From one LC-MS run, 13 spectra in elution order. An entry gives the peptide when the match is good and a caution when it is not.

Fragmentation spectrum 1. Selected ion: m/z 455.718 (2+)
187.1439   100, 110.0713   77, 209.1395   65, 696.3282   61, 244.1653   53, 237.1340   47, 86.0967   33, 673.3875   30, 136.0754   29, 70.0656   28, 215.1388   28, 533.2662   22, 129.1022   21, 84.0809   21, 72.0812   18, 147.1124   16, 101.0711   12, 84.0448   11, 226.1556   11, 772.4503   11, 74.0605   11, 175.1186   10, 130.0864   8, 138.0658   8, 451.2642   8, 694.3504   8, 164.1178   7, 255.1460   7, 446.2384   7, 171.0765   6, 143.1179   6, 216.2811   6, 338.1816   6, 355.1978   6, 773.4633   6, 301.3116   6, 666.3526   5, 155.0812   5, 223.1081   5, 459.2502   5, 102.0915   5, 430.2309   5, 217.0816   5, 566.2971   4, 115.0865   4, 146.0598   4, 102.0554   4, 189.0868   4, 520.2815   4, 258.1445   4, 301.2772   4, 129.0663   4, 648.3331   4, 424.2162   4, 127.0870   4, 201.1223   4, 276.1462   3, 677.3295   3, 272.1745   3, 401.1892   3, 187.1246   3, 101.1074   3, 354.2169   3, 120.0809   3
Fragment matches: {"86.0967": "Imm-L/I", "136.0754": "Imm-Y", "101.0711": "Imm-Q", "84.0448": "Imm-Q-NH3", "74.0605": "a1", "175.1186": "y1", "451.2642": "y3", "694.3504": "y5", "338.1816": "y2", "217.0816": "b2", "566.2971": "y4", "189.0868": "a2", "677.3295": "y5-NH3"}
Best candidate: TDQDLYR
Posterior probability: 0.90
Taxon: Homo sapiens

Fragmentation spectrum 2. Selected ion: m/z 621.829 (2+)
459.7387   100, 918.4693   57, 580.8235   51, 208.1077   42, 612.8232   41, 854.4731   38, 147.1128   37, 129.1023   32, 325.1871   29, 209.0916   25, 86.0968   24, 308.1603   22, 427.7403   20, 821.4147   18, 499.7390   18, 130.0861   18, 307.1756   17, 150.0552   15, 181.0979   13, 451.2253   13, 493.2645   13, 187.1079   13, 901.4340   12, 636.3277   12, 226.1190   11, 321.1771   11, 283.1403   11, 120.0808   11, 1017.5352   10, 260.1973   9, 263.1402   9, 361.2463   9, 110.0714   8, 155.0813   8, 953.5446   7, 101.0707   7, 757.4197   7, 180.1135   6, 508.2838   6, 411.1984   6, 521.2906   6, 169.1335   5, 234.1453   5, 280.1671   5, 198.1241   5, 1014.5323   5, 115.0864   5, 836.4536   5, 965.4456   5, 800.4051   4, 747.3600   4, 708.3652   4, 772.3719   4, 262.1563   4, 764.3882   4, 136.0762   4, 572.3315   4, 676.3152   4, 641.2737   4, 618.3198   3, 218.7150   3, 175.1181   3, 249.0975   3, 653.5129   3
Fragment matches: {"459.7387": "y8^2", "918.4693": "y8", "208.1077": "b2-H2O", "612.8232": "parent-H2O^2", "854.4731": "y8-CH4SO", "147.1128": "y1", "129.1023": "y1-H2O", "325.1871": "b3", "209.0916": "b2-NH3", "86.0968": "Imm-L/I", "308.1603": "b3-NH3", "427.7403": "y8-CH4SO^2", "821.4147": "y7", "130.0861": "y1-NH3", "307.1756": "b3-H2O", "451.2253": "y8-NH3^2", "901.4340": "y8-NH3", "636.3277": "y5", "226.1190": "b2", "283.1403": "int PGQ", "1017.5352": "y9", "260.1973": "y2", "361.2463": "y3", "155.0813": "int PG", "953.5446": "y9-CH4SO", "101.0707": "a1", "757.4197": "y7-CH4SO", "508.2838": "y4", "411.1984": "int PGQQ", "198.1241": "a2", "965.4456": "b9-H2O", "747.3600": "y6-NH3", "764.3882": "y6", "618.3198": "y5-H2O"}
Best candidate: QPVPGQQM(ox)TLK
Posterior probability: 0.99
Taxon: Homo sapiens

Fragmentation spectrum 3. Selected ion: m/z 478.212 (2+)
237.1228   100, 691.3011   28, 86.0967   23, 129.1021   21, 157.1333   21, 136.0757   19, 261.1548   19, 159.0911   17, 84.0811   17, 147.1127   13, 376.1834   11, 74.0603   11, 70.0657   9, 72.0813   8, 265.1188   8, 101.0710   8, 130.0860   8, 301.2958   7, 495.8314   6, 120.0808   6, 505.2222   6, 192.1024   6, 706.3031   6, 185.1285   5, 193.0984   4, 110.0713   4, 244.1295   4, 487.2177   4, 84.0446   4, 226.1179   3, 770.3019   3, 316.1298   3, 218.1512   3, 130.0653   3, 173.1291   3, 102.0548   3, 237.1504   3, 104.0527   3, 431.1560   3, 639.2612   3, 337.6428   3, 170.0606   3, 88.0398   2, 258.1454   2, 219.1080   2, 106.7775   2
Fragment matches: {"237.1228": "a2", "691.3011": "y5", "129.1021": "y1-H2O", "136.0757": "Imm-Y", "261.1548": "y2", "159.0911": "Imm-W", "84.0811": "Imm-K-NH3", "147.1127": "y1", "376.1834": "y3", "74.0603": "a1", "265.1188": "b2", "130.0860": "y1-NH3", "505.2222": "y4", "244.1295": "y2-NH3", "487.2177": "y4-H2O", "84.0446": "Imm-E-H2O", "316.1298": "int WE", "102.0548": "Imm-E", "431.1560": "int WED", "337.6428": "y5-NH3^2", "88.0398": "Imm-D"}
Best candidate: TYWEDNK
Posterior probability: 0.99
Taxon: Homo sapiens

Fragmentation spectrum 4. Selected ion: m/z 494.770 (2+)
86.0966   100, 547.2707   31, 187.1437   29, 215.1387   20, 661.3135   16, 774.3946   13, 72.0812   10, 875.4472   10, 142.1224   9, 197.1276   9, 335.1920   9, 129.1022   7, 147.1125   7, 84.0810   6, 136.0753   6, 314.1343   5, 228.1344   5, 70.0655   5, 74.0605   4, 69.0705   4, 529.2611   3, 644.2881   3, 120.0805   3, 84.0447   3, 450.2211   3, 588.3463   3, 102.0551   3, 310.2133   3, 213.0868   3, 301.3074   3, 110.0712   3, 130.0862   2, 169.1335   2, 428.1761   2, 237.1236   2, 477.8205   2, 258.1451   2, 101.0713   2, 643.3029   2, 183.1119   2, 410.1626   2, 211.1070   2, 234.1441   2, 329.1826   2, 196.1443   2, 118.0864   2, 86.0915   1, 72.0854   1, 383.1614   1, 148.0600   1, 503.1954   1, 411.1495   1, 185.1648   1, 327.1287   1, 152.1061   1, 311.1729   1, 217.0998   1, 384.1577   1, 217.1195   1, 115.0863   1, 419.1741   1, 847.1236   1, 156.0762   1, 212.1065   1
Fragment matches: {"86.0966": "Imm-L/I", "547.2707": "y5", "187.1437": "a2", "215.1387": "b2", "661.3135": "y6", "774.3946": "y7", "875.4472": "y8", "197.1276": "b2-H2O", "335.1920": "y3", "129.1022": "y1-H2O", "147.1125": "y1", "84.0810": "Imm-K-NH3", "314.1343": "int PDT", "228.1344": "int IN", "70.0655": "Imm-P", "74.0605": "Imm-T", "529.2611": "y5-H2O", "644.2881": "y6-NH3", "450.2211": "y4", "310.2133": "b3-H2O", "213.0868": "int PD", "130.0862": "y1-NH3", "428.1761": "int NPDT", "643.3029": "y6-H2O", "234.1441": "y2", "329.1826": "int TIN", "327.1287": "int NPD", "311.1729": "int TIN-H2O", "217.0998": "y4-NH3^2", "217.1195": "y2-NH3"}
Best candidate: ITINPDTSK
Posterior probability: 0.99
Taxon: Homo sapiens

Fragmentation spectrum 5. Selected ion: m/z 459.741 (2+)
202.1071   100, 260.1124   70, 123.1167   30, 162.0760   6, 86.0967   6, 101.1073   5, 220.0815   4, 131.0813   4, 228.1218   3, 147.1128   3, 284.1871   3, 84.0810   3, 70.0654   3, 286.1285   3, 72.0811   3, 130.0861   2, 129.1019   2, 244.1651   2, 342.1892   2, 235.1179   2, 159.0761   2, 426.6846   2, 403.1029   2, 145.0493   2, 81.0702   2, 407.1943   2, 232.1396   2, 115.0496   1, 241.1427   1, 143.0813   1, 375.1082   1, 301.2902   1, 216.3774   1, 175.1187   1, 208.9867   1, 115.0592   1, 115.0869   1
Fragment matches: -
Best candidate: none found

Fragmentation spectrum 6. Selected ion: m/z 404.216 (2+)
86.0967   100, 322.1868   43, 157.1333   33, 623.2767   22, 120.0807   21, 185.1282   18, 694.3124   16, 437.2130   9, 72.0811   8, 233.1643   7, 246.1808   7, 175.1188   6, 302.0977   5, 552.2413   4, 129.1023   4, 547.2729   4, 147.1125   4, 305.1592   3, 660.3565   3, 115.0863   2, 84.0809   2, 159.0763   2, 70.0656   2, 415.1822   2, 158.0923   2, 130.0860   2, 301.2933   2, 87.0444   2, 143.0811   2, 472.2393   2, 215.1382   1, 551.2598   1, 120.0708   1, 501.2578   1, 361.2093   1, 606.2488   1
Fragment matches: {"86.0967": "Imm-L/I", "120.0807": "Imm-F", "72.0811": "Imm-V", "233.1643": "a2", "246.1808": "y2", "302.0977": "int EGD", "129.1023": "y1-H2O", "547.2729": "y5", "147.1125": "y1", "660.3565": "y6", "84.0809": "Imm-K-NH3", "415.1822": "int LEGD", "130.0860": "y1-NH3", "361.2093": "y3"}
Best candidate: FLEGDVK
Posterior probability: 0.98
Taxon: Homo sapiens

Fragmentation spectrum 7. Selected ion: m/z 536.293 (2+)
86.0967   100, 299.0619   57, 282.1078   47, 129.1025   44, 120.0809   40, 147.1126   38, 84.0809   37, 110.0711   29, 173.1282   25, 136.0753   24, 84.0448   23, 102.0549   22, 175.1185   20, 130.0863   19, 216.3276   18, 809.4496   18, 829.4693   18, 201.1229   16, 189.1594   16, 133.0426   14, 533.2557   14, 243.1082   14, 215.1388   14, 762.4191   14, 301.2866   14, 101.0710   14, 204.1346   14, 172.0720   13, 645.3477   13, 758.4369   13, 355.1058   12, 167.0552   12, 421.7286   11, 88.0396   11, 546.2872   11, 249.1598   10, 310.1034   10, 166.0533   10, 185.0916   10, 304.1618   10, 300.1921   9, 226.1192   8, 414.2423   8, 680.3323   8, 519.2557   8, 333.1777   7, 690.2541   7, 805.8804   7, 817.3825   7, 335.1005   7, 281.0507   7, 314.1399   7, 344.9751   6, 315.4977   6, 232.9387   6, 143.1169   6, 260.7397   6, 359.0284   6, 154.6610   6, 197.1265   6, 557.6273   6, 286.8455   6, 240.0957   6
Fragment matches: {"86.0967": "Imm-L/I", "84.0448": "Imm-E-H2O", "102.0549": "Imm-E", "175.1185": "y1", "829.4693": "y7", "243.1082": "b3", "172.0720": "b2", "645.3477": "y5", "758.4369": "y6", "546.2872": "y4", "304.1618": "y2", "314.1399": "b4"}
Best candidate: NGAALVLEER
Posterior probability: 0.99
Taxon: Homo sapiens

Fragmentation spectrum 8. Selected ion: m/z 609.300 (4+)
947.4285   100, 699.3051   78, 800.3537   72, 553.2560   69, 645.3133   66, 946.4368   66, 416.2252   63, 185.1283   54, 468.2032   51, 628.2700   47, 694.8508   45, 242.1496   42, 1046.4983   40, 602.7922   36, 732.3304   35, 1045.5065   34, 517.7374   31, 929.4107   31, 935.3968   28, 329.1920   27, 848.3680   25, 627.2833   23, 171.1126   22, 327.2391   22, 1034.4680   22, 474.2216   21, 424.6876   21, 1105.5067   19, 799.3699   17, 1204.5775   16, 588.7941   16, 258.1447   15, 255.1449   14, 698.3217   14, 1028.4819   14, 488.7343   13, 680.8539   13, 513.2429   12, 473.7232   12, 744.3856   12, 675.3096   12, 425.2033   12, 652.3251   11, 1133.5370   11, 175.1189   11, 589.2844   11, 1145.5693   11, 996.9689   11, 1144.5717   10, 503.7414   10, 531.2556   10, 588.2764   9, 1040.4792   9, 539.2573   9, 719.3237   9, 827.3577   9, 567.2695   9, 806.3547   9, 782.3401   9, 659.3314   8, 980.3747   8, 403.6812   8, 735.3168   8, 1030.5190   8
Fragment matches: {"1046.4983": "y9", "935.3968": "b9", "1105.5067": "b11", "1204.5775": "b12", "1028.4819": "y9-H2O", "1133.5370": "y10", "175.1189": "y1", "567.2695": "y10^2"}
Best candidate: SFNSDSPSIIGVPSETQTSPVER
Posterior probability: 0.90
Taxon: Homo sapiens

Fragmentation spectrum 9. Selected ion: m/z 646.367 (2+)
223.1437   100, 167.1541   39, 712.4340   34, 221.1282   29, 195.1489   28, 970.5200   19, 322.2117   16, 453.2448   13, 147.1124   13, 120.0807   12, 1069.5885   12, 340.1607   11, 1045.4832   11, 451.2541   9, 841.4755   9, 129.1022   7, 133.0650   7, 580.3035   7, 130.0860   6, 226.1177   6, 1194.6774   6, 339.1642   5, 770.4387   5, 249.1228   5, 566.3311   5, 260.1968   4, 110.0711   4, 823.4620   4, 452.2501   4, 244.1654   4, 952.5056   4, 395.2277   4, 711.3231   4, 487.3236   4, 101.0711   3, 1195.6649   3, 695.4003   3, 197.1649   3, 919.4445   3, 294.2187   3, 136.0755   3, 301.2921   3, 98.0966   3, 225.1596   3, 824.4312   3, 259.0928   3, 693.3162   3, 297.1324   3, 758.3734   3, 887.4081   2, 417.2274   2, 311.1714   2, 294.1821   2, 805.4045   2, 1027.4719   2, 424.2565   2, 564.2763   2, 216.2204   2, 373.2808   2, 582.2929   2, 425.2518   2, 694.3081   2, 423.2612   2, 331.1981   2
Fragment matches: {"147.1124": "y1", "129.1022": "y1-H2O", "130.0860": "y1-NH3", "770.4387": "y7", "260.1968": "y2", "487.3236": "y4", "101.0711": "Imm-Q", "919.4445": "b9", "294.1821": "a3", "805.4045": "b8", "373.2808": "y3"}
Best candidate: (pyro)-QLPSIEPGNLLK
Posterior probability: 0.80

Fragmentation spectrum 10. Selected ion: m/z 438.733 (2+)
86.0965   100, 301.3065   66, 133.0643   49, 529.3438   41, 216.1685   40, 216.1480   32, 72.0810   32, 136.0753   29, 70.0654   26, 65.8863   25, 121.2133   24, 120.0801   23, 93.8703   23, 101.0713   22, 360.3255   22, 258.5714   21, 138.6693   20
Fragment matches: {"86.0965": "Imm-L/I", "529.3438": "y5", "72.0810": "Imm-V"}
Best candidate: AM(ox)ELAVAR
Posterior probability: 0.60

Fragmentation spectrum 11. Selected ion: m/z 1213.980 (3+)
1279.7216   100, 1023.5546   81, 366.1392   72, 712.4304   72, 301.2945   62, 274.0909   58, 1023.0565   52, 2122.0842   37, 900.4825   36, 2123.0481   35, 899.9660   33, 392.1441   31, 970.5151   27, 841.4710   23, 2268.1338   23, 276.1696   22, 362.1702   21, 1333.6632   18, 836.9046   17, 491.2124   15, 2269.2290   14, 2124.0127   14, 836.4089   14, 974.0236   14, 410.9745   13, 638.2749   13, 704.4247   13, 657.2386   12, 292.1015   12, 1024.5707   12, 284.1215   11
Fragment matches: -
Best candidate: no reliable match

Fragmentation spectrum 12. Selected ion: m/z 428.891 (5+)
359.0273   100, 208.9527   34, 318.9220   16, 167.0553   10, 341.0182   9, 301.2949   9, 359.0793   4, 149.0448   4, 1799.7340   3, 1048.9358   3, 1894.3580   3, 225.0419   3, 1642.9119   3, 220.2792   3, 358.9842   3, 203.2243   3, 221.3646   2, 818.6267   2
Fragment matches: -
Best candidate: not identified

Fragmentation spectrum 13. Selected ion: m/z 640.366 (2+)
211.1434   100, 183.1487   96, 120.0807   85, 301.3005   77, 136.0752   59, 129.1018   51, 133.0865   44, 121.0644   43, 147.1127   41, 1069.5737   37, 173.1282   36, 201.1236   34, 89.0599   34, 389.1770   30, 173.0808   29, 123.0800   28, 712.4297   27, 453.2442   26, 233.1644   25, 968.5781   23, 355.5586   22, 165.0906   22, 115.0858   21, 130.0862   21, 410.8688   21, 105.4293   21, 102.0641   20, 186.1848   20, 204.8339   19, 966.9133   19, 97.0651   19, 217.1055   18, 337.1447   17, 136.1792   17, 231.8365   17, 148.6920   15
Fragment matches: -
Best candidate: not identified

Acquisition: The sample analysed here came from Homo sapiens. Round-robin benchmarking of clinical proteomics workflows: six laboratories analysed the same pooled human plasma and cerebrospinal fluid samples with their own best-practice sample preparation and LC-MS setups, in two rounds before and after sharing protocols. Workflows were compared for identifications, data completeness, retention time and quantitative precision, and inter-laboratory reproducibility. The digest was prepared with trypsin. Fragmentation was carried out by HCD.